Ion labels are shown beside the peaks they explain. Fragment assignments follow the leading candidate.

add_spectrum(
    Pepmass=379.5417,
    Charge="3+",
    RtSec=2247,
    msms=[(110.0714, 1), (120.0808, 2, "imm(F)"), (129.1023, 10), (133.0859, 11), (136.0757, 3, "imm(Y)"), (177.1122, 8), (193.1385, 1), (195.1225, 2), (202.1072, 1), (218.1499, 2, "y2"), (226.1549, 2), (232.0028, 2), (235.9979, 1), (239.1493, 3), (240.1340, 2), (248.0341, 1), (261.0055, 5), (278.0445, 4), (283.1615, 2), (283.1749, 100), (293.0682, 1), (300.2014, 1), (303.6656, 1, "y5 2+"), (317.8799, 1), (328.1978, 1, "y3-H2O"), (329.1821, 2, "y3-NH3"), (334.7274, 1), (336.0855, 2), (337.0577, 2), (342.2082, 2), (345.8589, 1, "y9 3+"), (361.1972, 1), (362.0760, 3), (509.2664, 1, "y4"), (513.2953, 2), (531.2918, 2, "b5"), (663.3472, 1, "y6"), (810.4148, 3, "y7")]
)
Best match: TPKFGPYQKA (90%)
Modified residues: none; Mass error: +0.6 ppm; Share of listed intensity explained: 10%; Bonds covered: 6 of 9; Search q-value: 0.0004; Species: Homo sapiens; Residues whose order the peaks leave open: P2-K3, Y7-Q8, K9-A10

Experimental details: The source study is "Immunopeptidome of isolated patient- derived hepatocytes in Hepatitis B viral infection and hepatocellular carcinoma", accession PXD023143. Taxon: Homo sapiens. Conditions of this sample: extract: HLA-I bound peptides (immunoprecipitation). The peptides went into the measurement without being digested by a protease. Fragmentation: HCD; instrument: Orbitrap Fusion Lumos.